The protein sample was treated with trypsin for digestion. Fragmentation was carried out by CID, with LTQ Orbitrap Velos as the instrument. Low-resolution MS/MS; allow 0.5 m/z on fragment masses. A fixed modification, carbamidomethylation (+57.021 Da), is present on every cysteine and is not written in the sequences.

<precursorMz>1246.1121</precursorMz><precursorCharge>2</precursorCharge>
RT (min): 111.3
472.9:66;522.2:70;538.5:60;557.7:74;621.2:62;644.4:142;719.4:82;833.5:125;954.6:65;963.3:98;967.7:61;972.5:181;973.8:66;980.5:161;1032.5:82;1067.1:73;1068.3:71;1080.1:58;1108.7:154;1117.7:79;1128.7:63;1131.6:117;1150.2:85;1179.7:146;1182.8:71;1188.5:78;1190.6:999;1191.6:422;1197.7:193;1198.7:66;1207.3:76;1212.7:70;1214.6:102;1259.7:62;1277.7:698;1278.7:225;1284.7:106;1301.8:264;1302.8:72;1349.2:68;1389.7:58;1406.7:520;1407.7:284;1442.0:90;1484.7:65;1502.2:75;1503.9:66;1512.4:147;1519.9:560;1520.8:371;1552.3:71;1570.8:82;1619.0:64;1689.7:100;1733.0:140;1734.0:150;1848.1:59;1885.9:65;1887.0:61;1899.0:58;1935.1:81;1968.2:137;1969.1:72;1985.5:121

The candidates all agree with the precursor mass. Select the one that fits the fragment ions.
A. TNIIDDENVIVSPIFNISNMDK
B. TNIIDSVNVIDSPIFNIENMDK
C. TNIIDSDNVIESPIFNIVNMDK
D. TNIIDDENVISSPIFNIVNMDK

C, which is TNIIDSDNVIESPIFNIVNMDK. b and y ions that find a matching peak: 3 for A, 5 for B, 18 for C and 11 for D.

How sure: 90%
Annotation: [(644.4, "b6"), (719.4, "y6"), (833.5, "y7"), (972.5, "b9"), (980.5, "y8"), (1190.6, "y10"), (1191.6, "y10 isotope"), (1197.7, "b11-NH3"), (1198.7, "b11-NH3 isotope"), (1214.6, "b11"), (1259.7, "y11-H2O"), (1277.7, "y11"), (1278.7, "y11 isotope"), (1284.7, "b12-NH3"), (1301.8, "b12"), (1302.8, "b12 isotope"), (1389.7, "y12-NH3"), (1406.7, "y12"), (1407.7, "y12 isotope"), (1519.9, "y13"), (1520.8, "y13 isotope"), (1619.0, "y14"), (1733.0, "y15"), (1734.0, "y15 isotope"), (1848.1, "y16"), (1885.9, "b17"), (1887.0, "b17 isotope"), (1935.1, "y17"), (1968.2, "b18-NH3"), (1969.1, "b18-NH3 isotope")]